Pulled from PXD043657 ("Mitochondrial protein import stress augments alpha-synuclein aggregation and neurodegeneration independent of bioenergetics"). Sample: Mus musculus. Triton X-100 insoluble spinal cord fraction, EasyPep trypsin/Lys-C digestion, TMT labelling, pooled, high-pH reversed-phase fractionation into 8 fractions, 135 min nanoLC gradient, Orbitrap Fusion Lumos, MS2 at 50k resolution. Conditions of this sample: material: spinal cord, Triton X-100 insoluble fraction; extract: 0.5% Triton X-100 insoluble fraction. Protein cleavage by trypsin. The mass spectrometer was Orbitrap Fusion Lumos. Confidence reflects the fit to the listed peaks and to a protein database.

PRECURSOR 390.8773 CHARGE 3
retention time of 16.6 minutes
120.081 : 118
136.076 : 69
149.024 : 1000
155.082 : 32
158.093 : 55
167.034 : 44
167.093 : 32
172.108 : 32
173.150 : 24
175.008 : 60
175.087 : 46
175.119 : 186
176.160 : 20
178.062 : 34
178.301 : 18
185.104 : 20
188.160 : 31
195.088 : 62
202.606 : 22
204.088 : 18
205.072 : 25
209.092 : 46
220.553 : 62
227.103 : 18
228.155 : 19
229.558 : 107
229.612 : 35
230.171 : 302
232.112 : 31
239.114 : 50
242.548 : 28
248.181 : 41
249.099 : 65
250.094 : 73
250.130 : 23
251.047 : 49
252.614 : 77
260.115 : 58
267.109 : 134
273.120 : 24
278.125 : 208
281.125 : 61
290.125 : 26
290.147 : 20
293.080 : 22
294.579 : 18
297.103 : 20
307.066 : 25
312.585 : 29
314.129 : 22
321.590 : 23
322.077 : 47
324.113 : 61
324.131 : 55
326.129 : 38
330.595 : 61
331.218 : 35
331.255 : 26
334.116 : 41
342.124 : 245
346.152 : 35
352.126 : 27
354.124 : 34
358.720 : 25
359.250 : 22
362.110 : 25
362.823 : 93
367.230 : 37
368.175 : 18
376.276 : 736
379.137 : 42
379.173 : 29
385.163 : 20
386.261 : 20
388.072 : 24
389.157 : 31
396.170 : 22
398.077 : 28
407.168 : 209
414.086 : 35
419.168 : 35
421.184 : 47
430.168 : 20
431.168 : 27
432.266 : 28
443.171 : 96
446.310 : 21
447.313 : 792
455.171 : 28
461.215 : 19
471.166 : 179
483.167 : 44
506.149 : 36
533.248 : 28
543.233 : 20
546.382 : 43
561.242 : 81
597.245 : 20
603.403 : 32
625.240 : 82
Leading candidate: M[+15.9949]GHEPGVAK[+229.1629]
Est. probability: 85%
Next best: MGHEP[+15.9949]GVAK[+229.1629] (prob. 5%); MGH[+15.9949]EPGVAK[+229.1629] (prob. 5%)
The site of the modification is ambiguous.
Modifications: oxidation on M1 and a TMT 6/10/11-plex tag on K9
Precursor mass error: +3.0 ppm
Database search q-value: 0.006
Source protein: Claudin-11 (Cldn11, Q60771)
Protein positions: 108-116
Measured neutral mass: 1169.610 Da
Order not fixed by the main ion series: M1-H3
Marked peaks for the leading candidate:
376.276	y1 +K[+229.1629]
447.313	y2 +A
546.382	y3 +V
603.403	y4 +G
342.124	b3 +M[+15.9949]GH
471.166	b4 +E
625.240	b6 +PG
359.250	y1-NH3
278.125	b3-CH4SO
324.113	b3-H2O
407.168	b4-CH4SO
561.242	b6-CH4SO
314.129	a3
443.171	a4
597.245	a6
324.131	int. GHE
421.184	int. GHEP
230.171	intact tag